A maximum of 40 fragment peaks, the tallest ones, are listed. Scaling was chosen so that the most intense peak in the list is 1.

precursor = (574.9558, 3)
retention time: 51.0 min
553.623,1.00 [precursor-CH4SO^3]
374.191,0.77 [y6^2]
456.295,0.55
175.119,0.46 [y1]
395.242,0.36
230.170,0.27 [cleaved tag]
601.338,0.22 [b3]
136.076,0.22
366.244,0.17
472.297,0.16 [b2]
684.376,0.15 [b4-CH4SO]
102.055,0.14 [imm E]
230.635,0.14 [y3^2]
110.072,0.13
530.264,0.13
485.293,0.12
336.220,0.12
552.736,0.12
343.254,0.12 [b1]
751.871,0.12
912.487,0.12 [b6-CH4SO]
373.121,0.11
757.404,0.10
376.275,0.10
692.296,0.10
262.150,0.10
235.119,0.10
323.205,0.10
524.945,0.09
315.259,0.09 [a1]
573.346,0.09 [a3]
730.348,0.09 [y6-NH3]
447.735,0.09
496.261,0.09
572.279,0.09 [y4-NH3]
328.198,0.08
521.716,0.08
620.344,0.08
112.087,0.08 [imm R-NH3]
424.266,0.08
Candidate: (+229.16)-IEEM(+15.99)LDSAERER
Posterior probability: 0.98
Modified residues: a TMT 6/10/11-plex tag on the N-terminus and oxidation on M4
Molecular formula: C67[13C]4H120N19[15N]O27S
Monoisotopic mass: 1721.8457 Da
Bonds covered: 6 of 11
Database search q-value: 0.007
Precursor neutral mass: 1721.846 Da

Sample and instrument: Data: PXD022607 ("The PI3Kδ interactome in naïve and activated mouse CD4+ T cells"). Sample source (organism): Mus musculus. Recorded for this sample: material: CD4+ T cell blasts; extract: streptavidin affinity purification; mixed: p110δ-AviTag vs control pull-down, unstimulated vs TCR-stimulated. Cleavage enzyme: trypsin. How were the spectra acquired? On Q Exactive Plus, using HCD.